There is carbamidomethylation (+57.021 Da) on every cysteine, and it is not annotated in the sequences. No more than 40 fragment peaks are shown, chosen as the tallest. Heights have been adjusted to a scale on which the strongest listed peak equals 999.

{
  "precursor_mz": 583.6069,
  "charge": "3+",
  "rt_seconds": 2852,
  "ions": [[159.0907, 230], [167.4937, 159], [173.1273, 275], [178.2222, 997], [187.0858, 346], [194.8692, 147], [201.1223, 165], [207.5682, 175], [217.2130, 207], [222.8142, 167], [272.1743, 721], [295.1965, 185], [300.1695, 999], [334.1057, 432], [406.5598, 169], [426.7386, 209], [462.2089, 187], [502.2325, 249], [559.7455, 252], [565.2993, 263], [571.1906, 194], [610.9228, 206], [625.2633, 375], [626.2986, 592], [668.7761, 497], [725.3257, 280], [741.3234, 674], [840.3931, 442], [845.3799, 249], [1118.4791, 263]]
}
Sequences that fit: {"LWISMDYVDGHDAAR": "very strong"}
Modifications: none; Formula: C77H113N21O24S; Monoisotopic mass: 1747.7988 Da; Share of listed intensity explained: 63%; Backbone bonds with an ion: 8 of 14; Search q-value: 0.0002
Ions assigned: W immonium = 159.09, int IS-28 = 173.13, int IS = 201.12, a2 = 272.17, b2 = 300.17, int SMD = 334.11, y9^2+ = 502.23, y10^2+ = 559.75, y11^2+ = 625.26, y6 = 626.30, y12^2+ = 668.78, y13^2+ = 725.33, y7 = 741.32, y8 = 840.39, y10 = 1118.48

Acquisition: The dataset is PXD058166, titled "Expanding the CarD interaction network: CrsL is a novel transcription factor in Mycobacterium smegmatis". The sample was obtained from Mycolicibacterium smegmatis. Anti-FLAG M2 resin immunoprecipitation from lysates, elution with 3x FLAG peptide, tryptic digestion; nanoLC on Acclaim PepMap100 50 cm column coupled to Orbitrap Fusion Lumos, label-free. Recorded for this sample: material: cells; genotype: wild type (untagged); time: stationary phase (24 h); medium: Middlebrook 7H9 with 0.2% glycerol and 0.05% Tween 80; extract: anti-FLAG immunoprecipitation eluate. Enzyme used for proteolysis: trypsin. Spectra were acquired by HCD fragmentation; the instrument was Orbitrap Fusion Lumos.